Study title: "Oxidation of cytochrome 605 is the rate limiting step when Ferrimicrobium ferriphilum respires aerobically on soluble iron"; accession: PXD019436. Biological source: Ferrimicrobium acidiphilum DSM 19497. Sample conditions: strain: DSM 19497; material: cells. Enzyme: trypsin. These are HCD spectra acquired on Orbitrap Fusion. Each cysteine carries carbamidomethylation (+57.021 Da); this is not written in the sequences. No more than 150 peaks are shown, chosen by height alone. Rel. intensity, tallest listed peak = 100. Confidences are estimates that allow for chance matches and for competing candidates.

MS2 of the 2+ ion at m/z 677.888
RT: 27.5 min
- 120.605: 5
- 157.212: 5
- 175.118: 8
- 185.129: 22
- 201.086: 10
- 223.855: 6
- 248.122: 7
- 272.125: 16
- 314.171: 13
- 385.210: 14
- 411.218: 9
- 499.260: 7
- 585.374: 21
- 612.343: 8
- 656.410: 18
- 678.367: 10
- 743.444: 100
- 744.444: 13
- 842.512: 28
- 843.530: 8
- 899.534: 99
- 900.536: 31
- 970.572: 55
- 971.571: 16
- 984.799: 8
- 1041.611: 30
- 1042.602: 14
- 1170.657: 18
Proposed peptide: IAEAAGVSAPTIVR
Estimated probability: 99%
Modified residues: none; Elemental formula: C59H103N17O19; Theoretical neutral mass: 1353.7616 Da; Explained intensity: 87%; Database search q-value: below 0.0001; From protein: HTH-type transcriptional regulator RpiR (rpiR, A0A0D8FVC1); Protein's organism: Ferrimicrobium acidiphilum; Precursor neutral mass: 1353.761 Da; Cleavage: one end was not made by the enzyme; Stretches of unproven order: I1-A2, P10-V13
Peak assignments:
m/z 175.118: y1
m/z 185.129: b2
m/z 201.086: AE internal
m/z 272.125: AEA internal
m/z 314.171: b3
m/z 385.210: b4
m/z 585.374: y5
m/z 612.343: b7
m/z 656.410: y6
m/z 743.444: y7
m/z 744.444: y7 iso1
m/z 842.512: y8
m/z 899.534: y9
m/z 900.536: y9 iso1
m/z 970.572: y10
m/z 971.571: y10 iso1
m/z 1041.611: y11
m/z 1170.657: y12